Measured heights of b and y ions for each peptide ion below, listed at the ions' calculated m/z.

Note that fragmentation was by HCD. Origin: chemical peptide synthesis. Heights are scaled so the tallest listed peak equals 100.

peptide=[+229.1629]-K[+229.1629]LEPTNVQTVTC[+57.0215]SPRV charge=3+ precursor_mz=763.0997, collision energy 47
186.124, 12 y3++;
274.187, 2 y2;
294.218, 49 b1++;
350.760, 32 b2++;
371.240, 23 y3;
415.281, 100 b3++;
458.272, 11 y4;
463.807, 29 b4++;
514.331, 23 b5++;
524.266, 2 y9++;
571.353, 48 b6++;
587.428, 50 b1;
618.303, 10 y5;
620.887, 9 b7++;
684.916, 2 b8++;
700.512, 14 b2;
719.350, 22 y6;
818.419, 8 y7;
829.555, 24 b3;
919.467, 11 y8;
926.608, 2 b4;
1047.525, 9 y9;
1141.698, 6 b6;
1146.594, 1 y10;
1240.767, 1 b7;
1260.636, 2 y11;
1458.737, 2 y13

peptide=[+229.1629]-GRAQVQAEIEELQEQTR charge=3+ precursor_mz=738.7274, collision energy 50
175.119, 100 y1;
222.150, 19 b2++;
257.669, 8 b3++;
276.167, 12 y2;
287.192, 13 b1;
321.698, 9 b4++;
404.225, 21 y3;
435.261, 37 b6++;
443.293, 8 b2;
470.780, 19 b7++;
514.330, 45 b3;
535.301, 71 b8++;
591.843, 10 b9++;
642.388, 11 b4;
656.365, 15 b10++;
661.326, 7 y5;
741.457, 10 b5;
774.410, 16 y6;
869.515, 10 b6;
1032.496, 9 y8;
1069.595, 12 b8

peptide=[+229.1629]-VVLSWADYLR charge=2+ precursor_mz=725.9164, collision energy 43
175.119, 96 y1;
288.203, 12 y2;
329.239, 98 b1;
428.307, 63 b2;
451.266, 100 y3;
541.391, 36 b3;
566.293, 5 y4;
628.423, 36 b4;
637.330, 4 y5;
814.502, 6 b5;
823.410, 4 y6;
885.540, 3 b6;
910.442, 8 y7;
1000.567, 21 b7;
1023.526, 8 y8;
1122.594, 12 y9;
1163.630, 2 b8;
1276.714, 3 b9

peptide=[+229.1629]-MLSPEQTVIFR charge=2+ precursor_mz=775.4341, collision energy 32
175.119, 54 y1;
322.187, 11 y2;
361.211, 100 b1;
435.271, 9 y3;
474.295, 79 b2;
495.274, 5 y8++;
534.340, 8 y4;
561.327, 89 b3;
635.388, 7 y5;
658.380, 2 b4;
763.446, 36 y6;
787.422, 35 b5;
892.489, 6 y7;
915.481, 17 b6;
989.541, 93 y8;
1016.528, 30 b7;
1076.573, 86 y9;
1115.597, 33 b8;
1189.658, 85 y10;
1228.681, 23 b9;
1375.749, 17 b10

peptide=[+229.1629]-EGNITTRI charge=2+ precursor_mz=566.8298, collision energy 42
132.102, 4 y1;
288.203, 6 y2;
359.213, 22 b1;
389.251, 6 y3;
416.234, 10 b2;
490.298, 9 y4;
501.283, 17 b7++;
530.277, 100 b3;
603.382, 4 y5;
643.361, 46 b4;
717.425, 4 y6;
744.409, 23 b5;
774.447, 23 y7;
845.457, 13 b6

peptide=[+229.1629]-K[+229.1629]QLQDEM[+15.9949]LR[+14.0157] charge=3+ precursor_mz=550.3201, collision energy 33
189.135, 36 y1;
294.218, 14 b1++;
302.219, 9 y2;
358.247, 24 b2++;
414.789, 26 b3++;
449.254, 5 y3;
478.818, 18 b4++;
536.332, 100 b5++;
578.297, 17 y4;
600.853, 42 b6++;
674.371, 31 b7++;
693.324, 5 y5;
730.913, 15 b8++;
821.382, 5 y6;
934.466, 4 y7;
1062.525, 2 y8

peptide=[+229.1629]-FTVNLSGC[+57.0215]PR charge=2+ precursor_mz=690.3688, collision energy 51
175.119, 63 y1;
272.172, 37 y2;
377.239, 96 b1;
432.202, 6 y3;
478.286, 100 b2;
489.224, 11 y4;
576.256, 7 y5;
577.355, 42 b3;
689.340, 6 y6;
691.398, 72 b4;
803.383, 3 y7;
804.482, 4 b5;
902.451, 4 y8;
1003.499, 4 y9